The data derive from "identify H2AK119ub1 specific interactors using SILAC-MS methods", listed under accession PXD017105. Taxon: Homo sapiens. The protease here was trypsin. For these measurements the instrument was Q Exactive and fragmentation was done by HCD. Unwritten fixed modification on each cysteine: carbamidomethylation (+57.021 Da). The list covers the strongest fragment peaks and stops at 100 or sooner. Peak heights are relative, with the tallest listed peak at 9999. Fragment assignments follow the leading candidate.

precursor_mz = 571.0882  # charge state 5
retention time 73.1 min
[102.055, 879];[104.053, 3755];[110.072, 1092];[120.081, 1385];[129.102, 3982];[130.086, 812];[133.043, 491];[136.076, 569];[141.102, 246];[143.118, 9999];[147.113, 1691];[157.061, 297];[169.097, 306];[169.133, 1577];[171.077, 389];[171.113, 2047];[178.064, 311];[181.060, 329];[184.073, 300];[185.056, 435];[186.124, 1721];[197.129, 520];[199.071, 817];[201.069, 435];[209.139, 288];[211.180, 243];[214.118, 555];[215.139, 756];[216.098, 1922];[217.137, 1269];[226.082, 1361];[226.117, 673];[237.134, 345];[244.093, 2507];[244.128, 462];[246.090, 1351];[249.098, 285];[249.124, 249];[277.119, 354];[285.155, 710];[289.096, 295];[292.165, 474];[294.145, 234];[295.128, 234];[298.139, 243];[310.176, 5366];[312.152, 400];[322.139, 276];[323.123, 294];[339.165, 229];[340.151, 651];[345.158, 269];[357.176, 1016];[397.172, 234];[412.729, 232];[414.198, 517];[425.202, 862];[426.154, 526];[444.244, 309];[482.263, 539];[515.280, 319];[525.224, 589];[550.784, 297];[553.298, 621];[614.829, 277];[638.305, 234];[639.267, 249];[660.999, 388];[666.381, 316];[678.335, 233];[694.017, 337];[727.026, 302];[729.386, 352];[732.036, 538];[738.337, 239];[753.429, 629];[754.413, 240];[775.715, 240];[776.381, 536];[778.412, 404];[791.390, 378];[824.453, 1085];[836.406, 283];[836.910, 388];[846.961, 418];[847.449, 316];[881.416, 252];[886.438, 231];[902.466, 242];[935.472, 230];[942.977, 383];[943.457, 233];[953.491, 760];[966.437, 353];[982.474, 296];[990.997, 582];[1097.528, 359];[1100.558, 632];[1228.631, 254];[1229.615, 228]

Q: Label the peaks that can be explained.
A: y1 +K (147.113), y2 +Y (310.176), y3 +D (425.202), y4 +K (553.298), y5 +I (666.381), y7 +AS (824.453), y7++ (412.729), y8 +E (953.491), y9 +F (1100.558), y9++ (550.784), y10++ +K (614.829), y16++ (990.997), y16+++ (660.999), y17+++ +V (694.017), y18+++ +N (732.036), y19+++ +M (775.715), b2 +GL (171.113), b3 +N (285.155), b4 +E (414.198), y1-H2O (129.102), y1-NH3 (130.086), y2-H2O (292.165), y15-NH3++ (902.466), y16-NH3++ (982.474), b4-NH3 (397.172), a2 (143.118), internal NV-CO (186.124), internal HV-CO (209.139), internal NV (214.118), internal NE-CO (216.098), internal NE-H2O (226.082), internal HV (237.134), internal NE (244.093), internal DK (244.128), internal MN (246.090), internal FE-CO (249.124), internal FE (277.119), internal CQ (289.096), internal LNE-H2O (339.165), internal MNV (345.158), internal LNE (357.176), internal CQH (426.154), internal SIKD (444.244), internal VCQH (525.224), imm. E (102.055), imm. M (104.053), imm. H (110.072), imm. F (120.081), imm. C(cam) (133.043), imm. Y (136.076)

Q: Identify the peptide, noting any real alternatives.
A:
- GLNELMNVCQHVLDKFEASIKDYK	almost certain

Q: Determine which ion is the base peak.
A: The m/z 143.118 peak is a2, meaning the first 2 residues (GL), charge 1+, minus CO.

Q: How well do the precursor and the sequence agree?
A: m/z calculated: 571.0882. Resulting error: +0.1 ppm.

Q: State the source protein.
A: DNA-directed RNA polymerases I and III subunit RPAC2 (POLR1D, P0DPB6), residues 99 to 122.